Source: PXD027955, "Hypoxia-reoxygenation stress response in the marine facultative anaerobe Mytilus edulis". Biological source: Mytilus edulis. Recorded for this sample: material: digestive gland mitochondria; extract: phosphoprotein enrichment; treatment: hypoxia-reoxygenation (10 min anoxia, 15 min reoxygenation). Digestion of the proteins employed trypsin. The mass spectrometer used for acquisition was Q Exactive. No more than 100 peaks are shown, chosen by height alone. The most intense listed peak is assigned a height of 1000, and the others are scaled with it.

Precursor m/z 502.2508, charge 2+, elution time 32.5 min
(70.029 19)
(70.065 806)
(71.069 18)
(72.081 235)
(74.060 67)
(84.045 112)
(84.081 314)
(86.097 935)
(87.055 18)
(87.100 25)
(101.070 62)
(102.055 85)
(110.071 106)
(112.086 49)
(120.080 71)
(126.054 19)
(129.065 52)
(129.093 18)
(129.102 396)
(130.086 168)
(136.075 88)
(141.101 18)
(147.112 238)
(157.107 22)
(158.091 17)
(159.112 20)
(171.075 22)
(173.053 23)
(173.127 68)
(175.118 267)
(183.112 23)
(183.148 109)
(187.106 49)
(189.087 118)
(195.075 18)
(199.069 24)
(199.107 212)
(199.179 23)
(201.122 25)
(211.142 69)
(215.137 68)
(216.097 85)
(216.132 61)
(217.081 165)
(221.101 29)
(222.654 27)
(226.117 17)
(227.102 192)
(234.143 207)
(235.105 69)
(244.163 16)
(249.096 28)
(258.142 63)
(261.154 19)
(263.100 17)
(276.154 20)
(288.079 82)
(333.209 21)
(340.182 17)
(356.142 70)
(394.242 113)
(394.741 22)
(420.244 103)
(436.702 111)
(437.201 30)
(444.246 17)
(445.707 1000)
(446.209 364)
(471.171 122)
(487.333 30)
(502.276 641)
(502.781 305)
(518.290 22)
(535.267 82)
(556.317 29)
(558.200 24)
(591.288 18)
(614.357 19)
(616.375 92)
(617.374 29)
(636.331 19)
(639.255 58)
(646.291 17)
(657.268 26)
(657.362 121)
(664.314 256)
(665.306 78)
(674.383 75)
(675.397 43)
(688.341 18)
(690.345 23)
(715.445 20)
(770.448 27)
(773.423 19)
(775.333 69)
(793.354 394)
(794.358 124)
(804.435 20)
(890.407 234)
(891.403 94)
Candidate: LPEEDSVSK 99%
Modifications: none
Chemical formula: C42H70N10O18
Theoretical neutral mass: 1002.4870 Da
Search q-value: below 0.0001
Organism: Mytilus edulis
Residues the ladder does not order: none
Interpreted peaks: 445.71 y(8)(2+), 86.10 imm(L/I), 70.07 imm(P), 129.10 y(1)-H2O, 793.35 y(7), 446.21 y(8)(2+) iso1, 84.08 imm(K-NH3), 664.31 y(6), 147.11 y(1), 72.08 imm(V), 890.41 y(8), 199.11 PE-CO internal, 234.14 y(2), 227.10 PE internal, 130.09 y(1)-NH3, 794.36 y(7) iso1, 471.17 PEED internal, 84.05 imm(E-H2O), 436.70 y(8)-H2O(2+), 183.15 a(2), 420.24 y(4), 891.40 y(8) iso1, 102.06 imm(E), 535.27 y(5), 356.14 PEE internal, 211.14 b(2), 775.33 y(7)-H2O, 216.13 y(2)-H2O, 187.11 SV internal, 437.20 y(8)-H2O(2+) iso1, 657.27 PEEDSV internal, 87.10 imm(L/I) iso1, 558.20 PEEDS internal, 333.21 y(3), 159.11 SV-CO internal, 71.07 imm(P) iso1, 646.29 y(6)-H2O, 340.18 b(3)